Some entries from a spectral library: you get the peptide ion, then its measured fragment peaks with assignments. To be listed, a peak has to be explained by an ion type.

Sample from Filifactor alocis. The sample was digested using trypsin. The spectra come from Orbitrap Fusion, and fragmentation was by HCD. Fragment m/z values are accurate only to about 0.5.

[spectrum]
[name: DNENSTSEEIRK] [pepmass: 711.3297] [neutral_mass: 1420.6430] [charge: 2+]
212.1:17 b_2-H2O
230.0:68 b_2
303.2:16 y_2
331.2:12 a_3
341.0:11 b_3-H2O
359.2:22 b_3
416.4:17 y_3
445.0:11 a_4
456.0:11 b_4-NH3
473.1:12 b_4
475.2:48 y_8²⁺
532.1:32 a_5 or y_9²⁺
545.4:34 y_4
560.1:15 b_5
596.8:51 y_10²⁺
653.9:44 y_11²⁺
702.7:100 precursor-H2O²⁺
761.3:54 y_6
762.4:24 y_6+i
862.3:73 y_7
863.4:17 y_7+i
931.6:9 y_8-H2O
949.4:69 y_8
950.5:40 y_8+i
1063.4:71 y_9
1064.4:22 y_9+i
1174.4:11 y_10-H2O
1192.6:29 y_10
1193.4:15 y_10+i
Est. probability: 99%